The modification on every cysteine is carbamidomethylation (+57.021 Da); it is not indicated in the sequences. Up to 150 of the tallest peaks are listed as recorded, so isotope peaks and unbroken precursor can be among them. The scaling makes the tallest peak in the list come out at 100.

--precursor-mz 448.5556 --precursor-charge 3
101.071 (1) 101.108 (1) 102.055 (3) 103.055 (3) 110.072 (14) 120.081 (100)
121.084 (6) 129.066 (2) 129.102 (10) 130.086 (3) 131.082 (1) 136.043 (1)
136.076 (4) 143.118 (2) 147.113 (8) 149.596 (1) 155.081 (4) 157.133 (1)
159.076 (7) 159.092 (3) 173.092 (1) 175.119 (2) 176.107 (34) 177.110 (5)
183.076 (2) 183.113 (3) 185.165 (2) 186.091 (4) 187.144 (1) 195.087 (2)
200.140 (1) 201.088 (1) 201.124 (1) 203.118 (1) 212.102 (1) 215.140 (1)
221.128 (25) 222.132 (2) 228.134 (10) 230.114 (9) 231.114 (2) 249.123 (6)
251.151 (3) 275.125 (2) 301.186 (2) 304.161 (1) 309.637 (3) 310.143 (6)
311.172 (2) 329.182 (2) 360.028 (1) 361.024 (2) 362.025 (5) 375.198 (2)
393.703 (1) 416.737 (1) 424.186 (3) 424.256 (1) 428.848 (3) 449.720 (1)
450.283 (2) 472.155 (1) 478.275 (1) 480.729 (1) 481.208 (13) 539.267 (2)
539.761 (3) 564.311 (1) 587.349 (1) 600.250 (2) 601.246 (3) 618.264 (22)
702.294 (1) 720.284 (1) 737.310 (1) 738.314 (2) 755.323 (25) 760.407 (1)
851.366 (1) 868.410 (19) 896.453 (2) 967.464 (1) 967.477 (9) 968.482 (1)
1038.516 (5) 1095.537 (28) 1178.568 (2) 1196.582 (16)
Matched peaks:
147.113  y1
310.143  y2
424.186  y3
481.208  y4
618.264  y5
309.637  y5 2+
755.323  y6
868.410  y7
967.477  y8
1038.516  y9
1095.537  y10
1196.582  y11
249.123  b2
129.102  y1-H2O
130.086  y1-NH3
539.761  y10-NH3 2+
1178.568  y11-H2O
231.114  b2-H2O
221.128  a2
101.071  int GA-CO
129.066  int GA
131.082  int TG-CO
159.076  int TG
195.087  int HG
212.102  int TGA-H2O
228.134  int GAV
230.114  int TGA
251.151  int LH
275.125  int HH
329.182  int TGAV
101.108  imm(K)
110.072  imm(H)
120.081  imm(F)
121.084  imm(F) M+1
222.132  a2 M+1
968.482  y8 M+1
Ranked matches: {"FTGAVLHHGNM[Dioxidation]K": 0.90}
Mods: dioxidation on M11
Precursor neutral mass: 1342.645 Da
Residues whose order the peaks leave open: none

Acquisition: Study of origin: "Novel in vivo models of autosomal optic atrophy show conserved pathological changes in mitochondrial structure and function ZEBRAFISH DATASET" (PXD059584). Source organism: Danio rerio. Experimental condition: material: larval heads. enzyme=trypsin. The mass spectrometer was Q Exactive. Charge deconvolution was applied to those fragments whose charge was readable.